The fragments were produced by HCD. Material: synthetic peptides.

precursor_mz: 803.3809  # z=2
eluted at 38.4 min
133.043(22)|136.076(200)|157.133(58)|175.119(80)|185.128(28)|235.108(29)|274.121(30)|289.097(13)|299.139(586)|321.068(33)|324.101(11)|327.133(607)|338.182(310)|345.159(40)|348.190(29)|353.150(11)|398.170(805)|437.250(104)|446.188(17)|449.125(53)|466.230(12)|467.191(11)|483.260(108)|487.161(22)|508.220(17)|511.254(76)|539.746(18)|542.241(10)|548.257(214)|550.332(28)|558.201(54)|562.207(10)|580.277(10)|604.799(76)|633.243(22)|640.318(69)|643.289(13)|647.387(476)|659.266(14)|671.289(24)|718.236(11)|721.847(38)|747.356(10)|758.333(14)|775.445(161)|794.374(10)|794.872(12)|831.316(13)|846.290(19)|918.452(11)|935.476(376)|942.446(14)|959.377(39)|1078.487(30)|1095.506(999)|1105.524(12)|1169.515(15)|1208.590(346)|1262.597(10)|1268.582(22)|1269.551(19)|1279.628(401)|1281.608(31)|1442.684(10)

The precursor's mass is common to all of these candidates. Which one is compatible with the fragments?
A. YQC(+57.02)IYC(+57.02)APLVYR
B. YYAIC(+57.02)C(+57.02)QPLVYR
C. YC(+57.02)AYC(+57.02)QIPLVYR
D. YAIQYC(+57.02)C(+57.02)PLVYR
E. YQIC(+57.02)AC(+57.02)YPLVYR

B, which is YYAIC(+57.02)C(+57.02)QPLVYR.

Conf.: near certain, 99%
Labelled peaks:
m/z 1095.51: y8
m/z 398.17: b3
m/z 327.13: b2
m/z 299.14: a2
m/z 647.39: y5
m/z 1279.63: y10
m/z 935.48: y7
m/z 1208.59: y9
m/z 338.18: y2
m/z 548.26: y8++
m/z 136.08: Y immonium
m/z 775.45: y6
m/z 483.26: a4
m/z 437.25: y3
m/z 175.12: y1
m/z 511.25: b4
m/z 604.80: y9++
m/z 640.32: y10++
m/z 157.13: internal AI-CO
m/z 449.13: internal C(+57.02)C(+57.02)Q
m/z 345.16: internal AIC(+57.02)
m/z 959.38: b7
m/z 721.85: y11++
m/z 321.07: internal C(+57.02)C(+57.02)
m/z 1078.49: y8-NH3
m/z 274.12: internal IC(+57.02)
m/z 235.11: internal YA
m/z 348.19: internal YAI
m/z 185.13: internal AI
m/z 550.33: y4
m/z 671.29: b5
m/z 133.04: C(cam) immonium
m/z 1268.58: b10
m/z 539.75: y8-NH3++
m/z 508.22: internal YAIC(+57.02)
m/z 1169.52: b9
m/z 289.10: internal C(+57.02)Q
m/z 643.29: a5
m/z 831.32: b6
m/z 794.87: prec-NH3++
m/z 918.45: y7-NH3
m/z 1442.68: y11
m/z 794.37: prec-H2O++
m/z 562.21: internal IC(+57.02)C(+57.02)Q
m/z 1262.60: y10-NH3